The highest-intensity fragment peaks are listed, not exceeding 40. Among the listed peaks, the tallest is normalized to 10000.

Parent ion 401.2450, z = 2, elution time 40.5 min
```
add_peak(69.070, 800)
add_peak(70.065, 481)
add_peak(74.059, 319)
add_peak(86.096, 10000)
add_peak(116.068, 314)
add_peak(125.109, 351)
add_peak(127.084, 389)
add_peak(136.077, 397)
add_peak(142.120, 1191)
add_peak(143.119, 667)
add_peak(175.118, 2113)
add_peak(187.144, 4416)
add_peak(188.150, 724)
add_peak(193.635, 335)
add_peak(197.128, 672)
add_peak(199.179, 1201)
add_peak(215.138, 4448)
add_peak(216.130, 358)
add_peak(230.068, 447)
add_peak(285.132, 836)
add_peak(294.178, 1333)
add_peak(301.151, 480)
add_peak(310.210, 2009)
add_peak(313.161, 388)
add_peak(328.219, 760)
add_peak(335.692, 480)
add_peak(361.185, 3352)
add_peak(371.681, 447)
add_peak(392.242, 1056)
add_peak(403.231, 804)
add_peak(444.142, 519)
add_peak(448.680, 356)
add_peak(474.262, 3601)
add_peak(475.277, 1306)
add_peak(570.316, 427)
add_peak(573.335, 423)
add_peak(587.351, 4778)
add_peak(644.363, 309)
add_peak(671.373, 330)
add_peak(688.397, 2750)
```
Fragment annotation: y1 (175.118), y3 (361.185), y4 (474.262), y5 (587.351), y5^2+ (294.178), y6 (688.397), b2 (215.138), b3 (328.219), y5-17 (570.316), y6-17 (671.373), y6-18^2+ (335.692), b2-18 (197.128), b3-18 (310.210), a2 (187.144), parent-18^2+ (392.242), imm. T (74.059), imm. L/I (86.096), a2 isotope (188.150)
Potential peptides:
#1 ITIIGER	99%
Modifications: none | Elemental formula: C35H64N10O11 | Calculated monoisotopic mass: 800.4756 Da | Precursor mass error: -0.2 ppm | Cleavages seen: 5 of 6 | From protein: NAD-dependent epimerase/dehydratase family protein (kefC, I3R641) | Position in protein: 616-622 | Observed mass: 800.475 Da

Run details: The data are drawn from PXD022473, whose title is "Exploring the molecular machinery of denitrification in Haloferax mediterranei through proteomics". This one is from Haloferax mediterranei ATCC 33500. Conditions of this sample: strain: R-4 (ATCC 33500); material: membrane fraction (detergent micelles); genotype: wild type; treatment: anaerobic with 50 mM nitrate (denitrifying); time: 6 days anaerobic incubation; medium: 20% salt water with 0.5% yeast extract; extract: Triton X-100 solubilised membrane proteins; method: reversed-phase peptide LC, positive ESI QTOF, Auto MS/MS. Digestion was done with trypsin. Fragmentation = CID.